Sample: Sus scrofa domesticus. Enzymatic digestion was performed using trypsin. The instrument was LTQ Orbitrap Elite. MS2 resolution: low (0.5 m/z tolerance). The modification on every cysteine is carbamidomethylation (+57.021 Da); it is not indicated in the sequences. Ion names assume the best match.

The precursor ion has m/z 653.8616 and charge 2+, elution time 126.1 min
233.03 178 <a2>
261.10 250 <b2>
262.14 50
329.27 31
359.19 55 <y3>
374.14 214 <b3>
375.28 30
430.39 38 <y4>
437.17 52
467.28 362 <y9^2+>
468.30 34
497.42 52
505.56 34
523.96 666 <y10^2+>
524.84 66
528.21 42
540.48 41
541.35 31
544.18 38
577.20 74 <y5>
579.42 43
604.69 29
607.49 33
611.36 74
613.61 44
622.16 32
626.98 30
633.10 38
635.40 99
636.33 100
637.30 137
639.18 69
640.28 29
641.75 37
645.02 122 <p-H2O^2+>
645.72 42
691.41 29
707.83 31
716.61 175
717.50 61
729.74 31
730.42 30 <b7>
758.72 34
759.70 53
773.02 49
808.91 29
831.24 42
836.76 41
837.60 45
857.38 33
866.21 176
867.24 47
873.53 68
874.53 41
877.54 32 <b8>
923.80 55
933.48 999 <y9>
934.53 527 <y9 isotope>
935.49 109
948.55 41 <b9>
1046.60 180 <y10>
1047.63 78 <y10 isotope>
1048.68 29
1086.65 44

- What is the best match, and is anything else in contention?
  FILPSTAFASPR - 0.99

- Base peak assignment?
  m/z 933.48 is labelled y9, which refers to the last 9 residues (PSTAFASPR), charge 1+.

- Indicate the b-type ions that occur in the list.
  b2, b3, b7, b8 and b9.

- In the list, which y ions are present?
  y3, y4, y5, y9 and y10.